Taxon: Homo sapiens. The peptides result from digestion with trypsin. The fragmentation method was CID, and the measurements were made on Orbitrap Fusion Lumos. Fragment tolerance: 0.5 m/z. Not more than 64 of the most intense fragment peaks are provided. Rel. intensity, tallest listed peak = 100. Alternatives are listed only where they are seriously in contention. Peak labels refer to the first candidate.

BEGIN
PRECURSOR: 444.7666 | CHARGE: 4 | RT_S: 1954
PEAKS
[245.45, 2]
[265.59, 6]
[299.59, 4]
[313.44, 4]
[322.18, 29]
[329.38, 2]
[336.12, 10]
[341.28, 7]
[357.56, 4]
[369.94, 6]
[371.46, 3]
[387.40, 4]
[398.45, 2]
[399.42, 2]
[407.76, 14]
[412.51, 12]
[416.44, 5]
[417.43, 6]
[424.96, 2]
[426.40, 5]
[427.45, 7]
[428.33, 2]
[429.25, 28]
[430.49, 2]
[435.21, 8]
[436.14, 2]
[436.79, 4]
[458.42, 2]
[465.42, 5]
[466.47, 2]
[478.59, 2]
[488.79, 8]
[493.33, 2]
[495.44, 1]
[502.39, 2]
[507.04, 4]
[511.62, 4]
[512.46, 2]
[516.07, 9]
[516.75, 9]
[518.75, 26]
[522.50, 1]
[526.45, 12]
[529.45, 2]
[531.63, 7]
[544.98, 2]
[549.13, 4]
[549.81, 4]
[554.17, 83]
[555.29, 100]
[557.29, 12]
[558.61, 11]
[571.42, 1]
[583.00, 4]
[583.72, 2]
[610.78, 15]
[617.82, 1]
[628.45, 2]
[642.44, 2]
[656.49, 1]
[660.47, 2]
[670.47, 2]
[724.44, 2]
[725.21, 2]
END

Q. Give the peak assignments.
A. 465.42 y4; 518.75 y9++; 554.17 y10++; 610.78 y11++; 555.29 y15+++; 557.29 b5; 670.47 b6; 336.12 b6++; 526.45 b10++; 516.07 b14+++; 466.47 y4 13C

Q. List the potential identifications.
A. ISKEVLAGRPLFPHVL, very strong, 99%

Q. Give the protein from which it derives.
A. Heterogeneous nuclear ribonucleoprotein U (HNRNPU, Q00839), residues 434 to 449.

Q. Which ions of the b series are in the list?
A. b5, b6, b10 and b14.

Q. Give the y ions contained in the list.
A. y4, y9, y10, y11 and y15.

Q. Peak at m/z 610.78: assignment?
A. The annotation at m/z 610.78 is y11++, which stands for the last 11 residues (LAGRPLFPHVL), charge 2+.